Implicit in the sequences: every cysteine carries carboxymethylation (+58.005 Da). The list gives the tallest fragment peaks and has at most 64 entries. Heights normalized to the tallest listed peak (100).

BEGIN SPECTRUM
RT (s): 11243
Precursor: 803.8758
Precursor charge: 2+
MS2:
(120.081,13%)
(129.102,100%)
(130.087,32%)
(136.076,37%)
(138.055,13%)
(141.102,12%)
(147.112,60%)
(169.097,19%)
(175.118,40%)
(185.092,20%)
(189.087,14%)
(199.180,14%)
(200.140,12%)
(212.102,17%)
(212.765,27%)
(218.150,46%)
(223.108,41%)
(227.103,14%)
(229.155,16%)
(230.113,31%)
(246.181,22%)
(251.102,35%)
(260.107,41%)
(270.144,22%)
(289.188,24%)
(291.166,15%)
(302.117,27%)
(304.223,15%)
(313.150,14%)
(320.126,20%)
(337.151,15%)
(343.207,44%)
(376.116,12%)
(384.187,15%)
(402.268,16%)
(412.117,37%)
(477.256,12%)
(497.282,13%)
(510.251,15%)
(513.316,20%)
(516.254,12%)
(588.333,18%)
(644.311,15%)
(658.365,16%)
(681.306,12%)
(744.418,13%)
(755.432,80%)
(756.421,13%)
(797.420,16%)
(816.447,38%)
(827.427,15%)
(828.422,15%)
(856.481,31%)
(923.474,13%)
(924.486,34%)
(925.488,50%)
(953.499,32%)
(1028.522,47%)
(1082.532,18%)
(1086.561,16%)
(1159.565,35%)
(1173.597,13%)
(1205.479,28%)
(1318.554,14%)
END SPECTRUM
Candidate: STMQMGDTPPLSDVK [secure]
Calculated mass: 1605.7378 Da; Mass error: -0.5 ppm; Intensity explained: 36%; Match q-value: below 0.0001; Taxon: Callithrix jacchus; Measured neutral mass: 1605.737 Da
Fragment ions: 129.102 is y1-H2O; 130.087 is y1-NH3; 147.112 is y1; 189.087 is b2; 229.155 is y2-NH3; 246.181 is y2; 302.117 is b3-H2O; 320.126 is b3; 477.256 is y9-H2O^2+; 510.251 is internal PPLSD; 644.311 is y12^2+; 658.365 is y6; 755.432 is y7; 856.481 is y8; 953.499 is y9-H2O; 1028.522 is y10; 1159.565 is y11

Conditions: The study's record names Callithrix jacchus and Mus musculus. Proteins were cut into peptides with trypsin. The instrument was Q Exactive HF-X, and the fragmentation method was HCD.